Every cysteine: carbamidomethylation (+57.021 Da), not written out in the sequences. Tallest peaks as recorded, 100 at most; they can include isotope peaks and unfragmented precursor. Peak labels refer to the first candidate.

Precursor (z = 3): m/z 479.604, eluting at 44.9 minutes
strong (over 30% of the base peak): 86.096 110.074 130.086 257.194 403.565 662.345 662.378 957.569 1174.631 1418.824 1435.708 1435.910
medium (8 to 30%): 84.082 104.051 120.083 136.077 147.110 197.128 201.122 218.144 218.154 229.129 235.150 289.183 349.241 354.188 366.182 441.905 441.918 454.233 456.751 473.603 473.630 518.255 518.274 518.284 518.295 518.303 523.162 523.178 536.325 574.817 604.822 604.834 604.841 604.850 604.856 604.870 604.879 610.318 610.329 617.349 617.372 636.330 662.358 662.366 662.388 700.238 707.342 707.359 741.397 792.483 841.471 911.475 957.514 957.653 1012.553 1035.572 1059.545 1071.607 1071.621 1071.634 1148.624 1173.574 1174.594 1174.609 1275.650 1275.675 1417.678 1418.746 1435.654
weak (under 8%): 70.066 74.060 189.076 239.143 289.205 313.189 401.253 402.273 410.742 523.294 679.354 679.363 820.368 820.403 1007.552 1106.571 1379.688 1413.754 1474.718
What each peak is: 147.110 (y1 +K) | 74.060 (y1++) | 218.154 (y2 +A) | 289.183 (y3 +A) | 402.273 (y4 +L) | 617.372 (y6 +SQ) | 401.253 (y8++ +AI) | 957.569 (y9 +R) | 1071.621 (y10 +N) | 536.325 (y10++) | 604.850 (y11++ +H) | 662.358 (y12++ +D) | 366.182 (b3 +LDH) | 636.330 (b5 +NR) | 707.359 (b6 +A) | 354.188 (b6++) | 454.233 (b8++ +IS) | 518.274 (b9++ +Q) | 1148.624 (b10 +L) | 574.817 (b10++) | 610.329 (b11++ +A) | 130.086 (y1-NH3) | 201.122 (a2) | 679.363 (a6) | 473.603 (precursor-H2O+++) | 313.189 (internal QLA) | 84.082 (K-NH3 immonium) | 86.096 (L/I immonium) | 110.074 (H immonium)
Candidates, best first:
1. LDHNRAISQLAAK (prob. 99%)
Mods: none; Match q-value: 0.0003; Taxon: Streptomyces globisporus; Observed mass: 1435.790 Da; Residues the ladder does not order: none

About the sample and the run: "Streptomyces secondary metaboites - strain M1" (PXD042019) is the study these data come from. Taxonomy: Streptomyces globisporus. A Streptomyces globisporus isolate (strain M1) from the rhizosphere of a traditional medicinal plant was characterised as a source of antimicrobial secondary metabolites. Its intracellular proteome from mycelium of a three-day broth culture was profiled by a single label-free shotgun proteomics run. The digesting enzyme was trypsin. Spectrometer: TripleTOF 5600.